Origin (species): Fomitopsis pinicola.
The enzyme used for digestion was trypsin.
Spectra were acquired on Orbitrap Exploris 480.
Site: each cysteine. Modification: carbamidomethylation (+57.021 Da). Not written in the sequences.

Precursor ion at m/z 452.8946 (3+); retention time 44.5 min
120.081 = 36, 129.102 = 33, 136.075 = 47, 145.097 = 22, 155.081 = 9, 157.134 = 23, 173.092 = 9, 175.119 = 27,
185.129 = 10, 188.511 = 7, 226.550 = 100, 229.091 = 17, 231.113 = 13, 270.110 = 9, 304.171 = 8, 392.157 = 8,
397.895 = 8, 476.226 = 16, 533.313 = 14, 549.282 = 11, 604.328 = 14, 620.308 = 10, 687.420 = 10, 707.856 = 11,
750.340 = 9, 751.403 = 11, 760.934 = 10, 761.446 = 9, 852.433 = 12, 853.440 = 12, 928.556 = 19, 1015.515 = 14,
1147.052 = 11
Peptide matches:
1. INNYTFKWDR - 99%
Mods: none | Elemental formula: C63H89N17O17 | Precursor error: -0.2 ppm | Backbone bonds with an ion: 6 of 9 | Source protein: arginine--tRNA ligase (FOMPIDRAFT_1119011, S8FVF7) | Residues: 470-479 | Observed mass: 1355.662 Da | Order taken from the database: I1-N3, W8-D9
Fragment matches: Imm-Y 136.075, Imm-F 120.081, y1 175.119, y3 476.226, y4 604.328, y7 1015.515, y6 iso1 853.440, y6 852.433, y5 751.403, internal-NNY 392.157